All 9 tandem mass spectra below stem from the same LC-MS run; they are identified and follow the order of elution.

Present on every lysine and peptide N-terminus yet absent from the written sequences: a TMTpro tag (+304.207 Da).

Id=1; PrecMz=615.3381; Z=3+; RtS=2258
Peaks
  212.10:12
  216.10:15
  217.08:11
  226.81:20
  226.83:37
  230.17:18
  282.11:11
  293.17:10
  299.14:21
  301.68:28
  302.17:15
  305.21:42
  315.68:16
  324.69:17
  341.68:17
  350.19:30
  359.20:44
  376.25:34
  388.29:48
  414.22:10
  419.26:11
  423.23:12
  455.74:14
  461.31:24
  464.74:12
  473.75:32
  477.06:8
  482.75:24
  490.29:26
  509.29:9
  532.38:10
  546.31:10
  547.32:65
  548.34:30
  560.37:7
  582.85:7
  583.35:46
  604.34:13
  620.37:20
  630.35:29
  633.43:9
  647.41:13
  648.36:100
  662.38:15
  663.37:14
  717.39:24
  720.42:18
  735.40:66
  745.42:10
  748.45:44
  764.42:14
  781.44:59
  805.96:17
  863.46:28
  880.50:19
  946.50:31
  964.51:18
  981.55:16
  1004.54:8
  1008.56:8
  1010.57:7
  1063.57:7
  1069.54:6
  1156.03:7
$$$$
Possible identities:
  ANGTSQTVKDNT: very strong
Monoisotopic mass: 1842.9933 Da | Share of listed intensity explained: 53% | Order not shown by the fragments: N11-T12
Peak assignments: 781.44 = y4+, 880.50 = y5+, 981.55 = y6+, 376.25 = b1+, 490.29 = b2+, 547.32 = b3+, 648.36 = b4+, 735.40 = b5+, 863.46 = b6+, 964.51 = b7+, 1063.57 = b8+, 748.45 = b9++, 805.96 = b10++, 216.10 = y2-H2O+, 217.08 = y2-NH3+, 764.42 = y4-NH3+, 630.35 = b4-H2O+, 717.39 = b5-H2O+, 946.50 = b7-H2O+, 620.37 = a4+, 532.38 = internal VK, 548.34 = internal KD, 647.41 = internal VKD, 662.38 = internal KDN, 305.21 = whole tag

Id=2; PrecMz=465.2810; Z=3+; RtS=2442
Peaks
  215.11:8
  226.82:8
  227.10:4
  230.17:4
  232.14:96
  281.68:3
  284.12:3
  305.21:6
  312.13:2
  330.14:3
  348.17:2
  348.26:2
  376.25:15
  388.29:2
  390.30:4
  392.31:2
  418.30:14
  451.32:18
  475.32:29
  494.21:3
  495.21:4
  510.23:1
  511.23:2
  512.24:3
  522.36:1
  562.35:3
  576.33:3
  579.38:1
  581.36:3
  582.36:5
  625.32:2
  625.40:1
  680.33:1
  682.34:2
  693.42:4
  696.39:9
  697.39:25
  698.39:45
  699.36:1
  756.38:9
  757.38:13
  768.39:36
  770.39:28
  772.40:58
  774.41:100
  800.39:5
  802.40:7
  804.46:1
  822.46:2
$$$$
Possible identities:
  AVPEGGQK: strong
Monoisotopic mass: 1392.8222 Da | Share of listed intensity explained: 14% | Order not shown by the fragments: none
Peak assignments: 451.32 = y1+, 579.38 = y2+, 693.42 = y4+, 822.46 = y5+, 376.25 = b1+, 475.32 = b2+, 562.35 = y2-NH3+, 281.68 = y2-NH3++, 804.46 = y5-H2O+, 348.26 = a1+, 305.21 = whole tag

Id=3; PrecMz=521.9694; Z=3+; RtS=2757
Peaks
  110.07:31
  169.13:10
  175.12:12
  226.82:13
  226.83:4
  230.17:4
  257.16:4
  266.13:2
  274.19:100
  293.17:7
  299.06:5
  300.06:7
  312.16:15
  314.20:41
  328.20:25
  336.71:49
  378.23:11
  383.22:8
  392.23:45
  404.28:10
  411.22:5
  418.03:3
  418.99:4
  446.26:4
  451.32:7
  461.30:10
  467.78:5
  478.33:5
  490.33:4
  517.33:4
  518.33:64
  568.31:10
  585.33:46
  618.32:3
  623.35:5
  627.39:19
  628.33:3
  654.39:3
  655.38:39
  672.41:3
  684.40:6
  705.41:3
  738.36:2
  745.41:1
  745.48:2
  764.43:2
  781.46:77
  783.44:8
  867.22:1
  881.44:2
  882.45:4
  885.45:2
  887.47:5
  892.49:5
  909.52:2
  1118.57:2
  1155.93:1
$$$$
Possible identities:
  VGGHQPVPVDVR: very strong
Monoisotopic mass: 1562.8854 Da | Share of listed intensity explained: 72% | Order not shown by the fragments: P8-D10
Peak assignments: 175.12 = y1+, 274.19 = y2+, 585.33 = y5+, 293.17 = y5++, 684.40 = y6+, 781.46 = y7+, 909.52 = y8+, 404.28 = b1+, 461.30 = b2+, 518.33 = b3+, 655.38 = b4+, 328.20 = b4++, 783.44 = b5+, 392.23 = b5++, 257.16 = y2-NH3+, 568.31 = y5-NH3+, 764.43 = y7-NH3+, 892.49 = y8-NH3+, 446.26 = y8-H2O++, 383.22 = b5-H2O++, 490.33 = a3+, 627.39 = a4+, 266.13 = internal HQ, 312.16 = internal PVD, 411.22 = internal VPVD, 110.07 = H immonium

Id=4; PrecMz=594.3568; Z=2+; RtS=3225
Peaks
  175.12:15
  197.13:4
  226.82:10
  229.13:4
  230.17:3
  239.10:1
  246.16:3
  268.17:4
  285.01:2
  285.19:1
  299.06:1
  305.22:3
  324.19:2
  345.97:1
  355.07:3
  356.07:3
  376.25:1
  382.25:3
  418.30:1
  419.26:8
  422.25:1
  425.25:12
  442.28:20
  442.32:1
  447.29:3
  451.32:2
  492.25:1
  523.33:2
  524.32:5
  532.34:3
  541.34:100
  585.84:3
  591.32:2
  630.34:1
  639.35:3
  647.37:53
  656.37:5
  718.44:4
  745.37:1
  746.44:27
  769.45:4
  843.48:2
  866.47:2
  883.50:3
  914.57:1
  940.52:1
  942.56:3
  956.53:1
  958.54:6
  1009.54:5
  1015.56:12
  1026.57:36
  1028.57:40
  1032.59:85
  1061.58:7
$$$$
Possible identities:
  NLDVPVAR: very strong
Monoisotopic mass: 1186.6995 Da | Share of listed intensity explained: 54% | Order not shown by the fragments: none
Peak assignments: 175.12 = y1+, 246.16 = y2+, 442.28 = y4+, 541.34 = y5+, 656.37 = y6+, 769.45 = y7+, 419.26 = b1+, 532.34 = b2+, 647.37 = b3+, 746.44 = b4+, 843.48 = b5+, 942.56 = b6+, 229.13 = y2-NH3+, 425.25 = y4-NH3+, 524.32 = y5-NH3+, 639.35 = y6-NH3+, 630.34 = b3-NH3+, 718.44 = a4+, 914.57 = a6+, 585.84 = prec-NH3++, 197.13 = internal VP, 268.17 = internal PVA, 305.22 = whole tag

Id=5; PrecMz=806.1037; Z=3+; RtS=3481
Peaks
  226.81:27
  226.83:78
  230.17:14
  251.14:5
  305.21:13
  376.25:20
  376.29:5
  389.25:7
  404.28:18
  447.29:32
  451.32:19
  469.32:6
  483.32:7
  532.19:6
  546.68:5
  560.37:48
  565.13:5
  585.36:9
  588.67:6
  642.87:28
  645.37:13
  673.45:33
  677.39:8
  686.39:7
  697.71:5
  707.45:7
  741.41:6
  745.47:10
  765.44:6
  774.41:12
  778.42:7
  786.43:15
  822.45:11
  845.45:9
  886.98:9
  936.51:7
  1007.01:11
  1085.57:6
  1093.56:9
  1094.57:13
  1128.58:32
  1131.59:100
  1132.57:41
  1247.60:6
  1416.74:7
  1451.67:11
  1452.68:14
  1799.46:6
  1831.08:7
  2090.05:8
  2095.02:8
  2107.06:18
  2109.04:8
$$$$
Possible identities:
  VKEGFDSAEAEQQLTR: very strong
Monoisotopic mass: 2415.2891 Da | Share of listed intensity explained: 28% | Order not shown by the fragments: K2-E3, G4-F5, A8-E9, L14-R16
Peak assignments: 389.25 = y3+, 645.37 = y5+, 774.41 = y6+, 845.45 = y7+, 1132.57 = y10+, 1247.60 = y11+, 1451.67 = y13+, 1007.01 = y15++, 404.28 = b1+, 483.32 = b3++, 585.36 = b5++, 642.87 = b6++, 686.39 = b7++, 786.43 = b9++, 677.39 = b7-H2O++, 376.29 = a1+, 305.21 = whole tag, 1452.68 = y13+ isotope

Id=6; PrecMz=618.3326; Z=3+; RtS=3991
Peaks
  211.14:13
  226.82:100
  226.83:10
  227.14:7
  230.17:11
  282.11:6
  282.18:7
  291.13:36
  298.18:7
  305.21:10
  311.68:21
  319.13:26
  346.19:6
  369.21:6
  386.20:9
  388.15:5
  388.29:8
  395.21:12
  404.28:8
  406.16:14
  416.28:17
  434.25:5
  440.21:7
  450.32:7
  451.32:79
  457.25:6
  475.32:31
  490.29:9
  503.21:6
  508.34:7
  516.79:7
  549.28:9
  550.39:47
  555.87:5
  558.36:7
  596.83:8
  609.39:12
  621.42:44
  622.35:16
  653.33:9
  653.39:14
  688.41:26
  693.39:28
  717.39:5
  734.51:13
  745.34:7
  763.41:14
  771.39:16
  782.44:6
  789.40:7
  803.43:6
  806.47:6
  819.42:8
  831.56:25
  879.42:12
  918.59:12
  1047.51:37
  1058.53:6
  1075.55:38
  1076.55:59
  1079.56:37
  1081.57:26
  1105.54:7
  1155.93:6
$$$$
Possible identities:
  GLM(ox)AIPAPESEYVR: strong
Monoisotopic mass: 1851.9725 Da | Share of listed intensity explained: 15% | Order not shown by the fragments: G1-L2, P6-A7, P8-E9, S10-R14
Peak assignments: 653.33 = y5+, 879.42 = y7+, 440.21 = y7++, 1047.51 = y9+, 475.32 = b2+, 622.35 = b3+, 693.39 = b4+, 806.47 = b5+, 558.36 = b3-CH4SO+, 305.21 = whole tag

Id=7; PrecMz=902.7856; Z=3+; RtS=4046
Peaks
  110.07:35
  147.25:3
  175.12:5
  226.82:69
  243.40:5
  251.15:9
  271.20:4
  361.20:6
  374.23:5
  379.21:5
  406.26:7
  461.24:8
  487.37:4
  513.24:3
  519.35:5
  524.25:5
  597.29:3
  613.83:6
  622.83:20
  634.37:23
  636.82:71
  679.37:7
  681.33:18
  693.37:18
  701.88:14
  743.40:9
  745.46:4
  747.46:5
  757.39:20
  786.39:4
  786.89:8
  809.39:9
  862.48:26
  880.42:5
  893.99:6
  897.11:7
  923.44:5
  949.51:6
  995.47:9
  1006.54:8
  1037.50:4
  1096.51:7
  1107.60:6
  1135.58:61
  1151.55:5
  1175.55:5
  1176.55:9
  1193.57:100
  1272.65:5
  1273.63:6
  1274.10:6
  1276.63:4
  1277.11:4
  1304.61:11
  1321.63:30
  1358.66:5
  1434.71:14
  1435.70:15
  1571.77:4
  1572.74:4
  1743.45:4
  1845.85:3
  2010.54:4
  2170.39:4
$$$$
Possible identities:
  TIDLDSGEHLQPTWQGYGQTR: very strong
Monoisotopic mass: 2705.3370 Da | Share of listed intensity explained: 71% | Order not shown by the fragments: G16-Y17, G18-T20
Peak assignments: 175.12 = y1+, 461.24 = y4+, 681.33 = y6+, 809.39 = y7+, 995.47 = y8+, 1096.51 = y9+, 1193.57 = y10+, 597.29 = y10++, 1321.63 = y11+, 1434.71 = y12+, 1571.77 = y13+, 786.39 = y13++, 406.26 = b1+, 519.35 = b2+, 634.37 = b3+, 747.46 = b4+, 862.48 = b5+, 949.51 = b6+, 1006.54 = b7+, 1135.58 = b8+, 1272.65 = b9+, 636.82 = b9++, 693.37 = b10++, 757.39 = b11++, 1175.55 = y10-H2O+, 1176.55 = y10-NH3+, 1304.61 = y11-NH3+, 897.11 = prec-NH3+++, 251.15 = internal HL, 379.21 = internal HLQ, 513.24 = internal QPTW, 110.07 = H immonium, 786.89 = y13++ isotope, 1435.70 = y12+ isotope

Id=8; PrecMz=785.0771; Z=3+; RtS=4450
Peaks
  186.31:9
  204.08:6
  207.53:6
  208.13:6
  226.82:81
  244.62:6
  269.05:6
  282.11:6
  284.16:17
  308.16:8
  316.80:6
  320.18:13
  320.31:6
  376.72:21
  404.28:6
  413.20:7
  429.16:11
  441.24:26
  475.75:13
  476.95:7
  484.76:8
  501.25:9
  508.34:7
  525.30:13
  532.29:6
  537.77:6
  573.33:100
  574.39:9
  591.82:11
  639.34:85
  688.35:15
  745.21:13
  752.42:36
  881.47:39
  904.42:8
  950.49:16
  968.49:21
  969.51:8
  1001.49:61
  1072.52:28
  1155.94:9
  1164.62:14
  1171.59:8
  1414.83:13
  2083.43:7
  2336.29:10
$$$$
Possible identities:
  GYNIESLTVAPTDDPTLSR: very strong
Monoisotopic mass: 2352.2134 Da | Share of listed intensity explained: 56% | Order not shown by the fragments: G1-Y2, L7-T8, T12-D13, P15-R19
Peak assignments: 573.33 = y5+, 688.35 = y6+, 904.42 = y8+, 1001.49 = y9+, 501.25 = y9++, 1072.52 = y10+, 1171.59 = y11+, 525.30 = b2+, 639.34 = b3+, 752.42 = b4+, 881.47 = b5+, 968.49 = b6+, 950.49 = b6-H2O+, 1164.62 = b8-H2O+, 429.16 = internal PTDD

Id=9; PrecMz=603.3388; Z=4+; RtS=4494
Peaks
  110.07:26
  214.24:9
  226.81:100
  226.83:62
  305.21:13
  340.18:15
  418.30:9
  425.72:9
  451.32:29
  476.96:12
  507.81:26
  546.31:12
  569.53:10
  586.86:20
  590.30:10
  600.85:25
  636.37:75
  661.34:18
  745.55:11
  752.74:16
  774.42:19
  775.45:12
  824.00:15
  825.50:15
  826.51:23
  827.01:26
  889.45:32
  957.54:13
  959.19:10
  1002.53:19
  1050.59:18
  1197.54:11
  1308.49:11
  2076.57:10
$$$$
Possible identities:
  KYNWAHLDIAGTAWR: very strong
Monoisotopic mass: 2409.3203 Da | Share of listed intensity explained: 37% | Order not shown by the fragments: K1-N3, G11-R15
Peak assignments: 590.30 = y5+, 661.34 = y6+, 774.42 = y7+, 889.45 = y8+, 1002.53 = y9+, 507.81 = b3++, 600.85 = b4++, 636.37 = b5++, 546.31 = b8+++, 110.07 = H immonium, 305.21 = whole tag

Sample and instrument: Protein digestion was performed with trypsin. The instrument used was Orbitrap Fusion Lumos.